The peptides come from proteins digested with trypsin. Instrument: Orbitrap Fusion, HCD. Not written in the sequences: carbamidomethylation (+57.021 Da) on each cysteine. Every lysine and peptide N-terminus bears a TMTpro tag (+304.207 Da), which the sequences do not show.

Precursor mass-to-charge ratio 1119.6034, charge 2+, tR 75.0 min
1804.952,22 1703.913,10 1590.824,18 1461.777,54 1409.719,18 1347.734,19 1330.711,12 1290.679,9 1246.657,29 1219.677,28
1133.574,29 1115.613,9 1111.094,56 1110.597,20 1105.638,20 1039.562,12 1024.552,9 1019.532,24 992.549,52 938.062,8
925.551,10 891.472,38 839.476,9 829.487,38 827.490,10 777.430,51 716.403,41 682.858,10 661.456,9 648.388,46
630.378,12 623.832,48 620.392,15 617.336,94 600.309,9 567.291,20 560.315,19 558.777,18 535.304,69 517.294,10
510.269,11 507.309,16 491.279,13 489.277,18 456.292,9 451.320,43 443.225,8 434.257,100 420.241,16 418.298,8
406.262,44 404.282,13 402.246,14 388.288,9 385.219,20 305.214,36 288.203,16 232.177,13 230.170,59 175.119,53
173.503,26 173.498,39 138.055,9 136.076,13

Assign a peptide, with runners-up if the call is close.
ETLENQNLYLVGASNIR
Estimated confidence: confident
Not ruled out: none

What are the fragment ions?
imm(Y) 136.076, y1 175.119, y2 288.203, tag ion 305.214, y3-NH3 385.219, y3 402.246, a1 406.262, b1 434.257, y4 489.277, a2 507.309, b2-H2O 517.294, b2 535.304, y5 560.315, y6-NH3 600.309, y6 617.336, a3 620.392, b3-H2O 630.378, b3 648.388, y7 716.403, b4 777.430, y8 829.487, b5 891.472, y9 992.549, b6 1019.532, y10 1105.638, precursor-H2O^2 1110.597, precursor-NH3^2 1111.094, b7 1133.574, y11 1219.677, b8 1246.657, y12-NH3 1330.711, y12 1347.734, b9 1409.719, y13 1461.777, y14 1590.824, y15 1703.913, y16 1804.952

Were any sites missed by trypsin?
There are none.

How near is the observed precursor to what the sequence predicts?
The computed m/z is 1119.6061; the error is therefore -2.4 ppm.

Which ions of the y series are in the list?
y1, y2, y3, y4, y5, y6, y7, y8, y9, y10, y11, y12, y13, y14, y15 and y16.

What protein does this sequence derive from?
Anoctamin (Ano10, A0ABK0LE79), residues 218 to 234.